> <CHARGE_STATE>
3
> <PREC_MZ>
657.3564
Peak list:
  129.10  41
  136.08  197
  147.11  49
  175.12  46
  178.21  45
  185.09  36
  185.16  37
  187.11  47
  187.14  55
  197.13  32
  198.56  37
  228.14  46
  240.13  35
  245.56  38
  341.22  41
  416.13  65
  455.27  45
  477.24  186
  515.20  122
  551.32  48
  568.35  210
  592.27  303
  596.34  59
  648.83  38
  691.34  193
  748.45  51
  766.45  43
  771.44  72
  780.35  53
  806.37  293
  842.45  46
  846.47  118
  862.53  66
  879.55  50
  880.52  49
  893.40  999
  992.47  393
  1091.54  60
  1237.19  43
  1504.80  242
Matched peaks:
- 893.40: y8
- 992.47: y9
- 592.27: y5
- 806.37: y7
- 568.35: b5
- 691.34: y6
- 477.24: y4
- 1091.54: y10
- 748.45: b7-H2O
- 879.55: b8
- 551.32: b5-NH3
- 187.11: internal VS
- 175.12: y1
- 228.14: internal VQ
- 455.27: b4
- 766.45: b7
- 341.22: b3
- 185.16: a2
ID: IVQNLPTIVVSDVDTNSR
Match confidence: 99%
Mods: none
Formula: C84H144N24O30
Error: -0.3 ppm
Cleavages seen: 12 of 17
Source protein: Testis-expressed protein 10 (LOC113498245, A0A7E5W066)
Location: 577-594
Measured neutral mass: 1969.047 Da

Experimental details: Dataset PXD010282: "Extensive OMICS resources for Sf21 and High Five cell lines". Species in the dataset: Spodoptera frugiperda and Trichoplusia ni. Experimental condition: strain: High Five; material: cells; extract: tryptic peptides, high pH reversed-phase prefractionated; method: MaxQuant Andromeda peak list, HCD FTMS. Proteolysis was carried out with trypsin. Fragment m/z values are singly charged equivalents where a charge could be assigned, and as recorded otherwise.